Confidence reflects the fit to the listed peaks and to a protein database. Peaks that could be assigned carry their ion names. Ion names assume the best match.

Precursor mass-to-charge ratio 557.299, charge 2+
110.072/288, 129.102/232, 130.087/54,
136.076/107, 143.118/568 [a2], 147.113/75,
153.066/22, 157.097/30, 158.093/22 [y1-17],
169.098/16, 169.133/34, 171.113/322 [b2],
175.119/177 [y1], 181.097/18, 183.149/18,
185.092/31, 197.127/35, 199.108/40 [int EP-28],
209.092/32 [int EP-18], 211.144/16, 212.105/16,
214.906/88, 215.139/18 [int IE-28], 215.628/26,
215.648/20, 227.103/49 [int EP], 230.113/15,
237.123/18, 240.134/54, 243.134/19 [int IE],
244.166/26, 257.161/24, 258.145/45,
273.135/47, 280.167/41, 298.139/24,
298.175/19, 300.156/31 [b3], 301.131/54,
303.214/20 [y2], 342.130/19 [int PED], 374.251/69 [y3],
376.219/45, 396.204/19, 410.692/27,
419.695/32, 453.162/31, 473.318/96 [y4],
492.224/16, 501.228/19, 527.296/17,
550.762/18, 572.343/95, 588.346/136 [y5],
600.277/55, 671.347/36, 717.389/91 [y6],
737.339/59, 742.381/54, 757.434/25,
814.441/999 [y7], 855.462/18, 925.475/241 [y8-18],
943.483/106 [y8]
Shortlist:
1) GIEPEDVAKR	99%
Chemical formula: C47H80N14O17
Share of listed intensity explained: 60%
Backbone bonds with an ion: 8 of 9
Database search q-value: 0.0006
Protein's organism: Brachypodium distachyon
Measured neutral mass: 1112.583 Da
Cleavage: one end was not made by the enzyme
Stretches of unproven order: G1-I2

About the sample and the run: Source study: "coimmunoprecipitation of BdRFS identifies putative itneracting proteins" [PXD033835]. Material from Brachypodium distachyon was analysed. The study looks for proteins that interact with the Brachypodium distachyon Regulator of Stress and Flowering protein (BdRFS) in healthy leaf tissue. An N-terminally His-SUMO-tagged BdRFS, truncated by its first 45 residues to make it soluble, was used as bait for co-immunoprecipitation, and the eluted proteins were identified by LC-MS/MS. Sample conditions: material: leaf; health: healthy; extract: co-immunoprecipitation eluate, in-gel trypsin digest. The proteins had been digested by trypsin. The data come from Q Exactive HF. Multiply charged fragments may be listed at their singly charged m/z, since the data were charge-deconvoluted.